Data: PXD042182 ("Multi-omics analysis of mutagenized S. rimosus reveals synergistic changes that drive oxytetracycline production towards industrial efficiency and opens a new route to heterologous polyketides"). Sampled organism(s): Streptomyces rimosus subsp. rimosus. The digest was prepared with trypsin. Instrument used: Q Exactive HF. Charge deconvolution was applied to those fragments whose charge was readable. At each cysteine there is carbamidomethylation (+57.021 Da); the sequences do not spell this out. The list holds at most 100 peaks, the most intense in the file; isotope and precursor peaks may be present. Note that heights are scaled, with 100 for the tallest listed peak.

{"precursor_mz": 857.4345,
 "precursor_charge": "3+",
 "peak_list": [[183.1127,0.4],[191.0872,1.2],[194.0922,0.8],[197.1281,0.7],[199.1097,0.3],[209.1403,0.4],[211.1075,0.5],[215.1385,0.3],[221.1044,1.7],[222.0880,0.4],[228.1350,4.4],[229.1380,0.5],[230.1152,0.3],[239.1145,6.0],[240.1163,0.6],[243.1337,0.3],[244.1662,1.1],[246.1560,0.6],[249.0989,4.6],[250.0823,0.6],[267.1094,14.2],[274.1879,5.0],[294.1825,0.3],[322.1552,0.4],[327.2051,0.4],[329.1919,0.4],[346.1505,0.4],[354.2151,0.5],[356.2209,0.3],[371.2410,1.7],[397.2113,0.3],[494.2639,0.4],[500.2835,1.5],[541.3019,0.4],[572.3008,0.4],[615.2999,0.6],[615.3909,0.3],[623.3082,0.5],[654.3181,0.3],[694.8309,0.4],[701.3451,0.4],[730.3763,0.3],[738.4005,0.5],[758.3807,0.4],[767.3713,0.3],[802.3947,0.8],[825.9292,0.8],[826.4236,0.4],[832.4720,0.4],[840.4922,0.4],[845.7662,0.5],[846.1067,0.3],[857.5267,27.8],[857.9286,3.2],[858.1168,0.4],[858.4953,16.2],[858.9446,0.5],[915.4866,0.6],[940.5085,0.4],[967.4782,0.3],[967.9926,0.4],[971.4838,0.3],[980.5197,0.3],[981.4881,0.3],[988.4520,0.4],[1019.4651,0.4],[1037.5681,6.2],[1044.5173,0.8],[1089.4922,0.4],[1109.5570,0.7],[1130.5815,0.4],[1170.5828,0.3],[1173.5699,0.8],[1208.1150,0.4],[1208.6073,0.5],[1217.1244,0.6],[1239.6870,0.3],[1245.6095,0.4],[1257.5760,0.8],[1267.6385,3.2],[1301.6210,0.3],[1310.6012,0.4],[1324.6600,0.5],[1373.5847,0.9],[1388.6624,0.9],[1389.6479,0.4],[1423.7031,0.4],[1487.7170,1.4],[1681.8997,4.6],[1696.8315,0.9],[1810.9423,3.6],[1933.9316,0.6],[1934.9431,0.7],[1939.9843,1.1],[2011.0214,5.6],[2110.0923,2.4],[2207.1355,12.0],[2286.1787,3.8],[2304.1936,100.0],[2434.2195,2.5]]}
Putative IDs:
* HEPPVAEEPVRYEPPITEEPVR, 99%
Theoretical neutral mass: 2569.2813 Da | Precursor mass error: +0.2 ppm | Backbone bonds with an ion: 15 of 21 | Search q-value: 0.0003 | Protein: Phthiocerol synthesis polyketide synthase type I PpsE (ppsE1, A0ABY3YRZ8) | Residues: 1028-1049 | Protein's organism: Streptomyces rimosus | Precursor neutral mass: 2569.282 Da
Annotated peaks: 274.1879 [y2], 371.2410 [y3], 500.2835 [y4], 730.3763 [y6], 940.5085 [y8], 1037.5681 [y9], 1681.8997 [y14], 1810.9423 [y15], 1939.9843 [y16], 2011.0214 [y17], 2110.0923 [y18], 2207.1355 [y19], 2304.1936 [y20], 1217.1244 [y21^2], 267.1094 [b2], 767.3713 [b13^2], 971.4838 [b17^2], 354.2151 [y3-NH3], 2286.1787 [y20-H2O], 1208.1150 [y21-H2O^2], 249.0989 [b2-H2O], 346.1505 [b3-H2O], 239.1145 [a2], 197.1281 [PV internal], 215.1385 [IT internal], 294.1825 [PPV internal], 397.2113 [PVAE internal], 494.2639 [PPVAE internal], 623.3082 [PPVAEE internal], 240.1163 [a2 isotope], 1208.6073 [y21-H2O^2 isotope]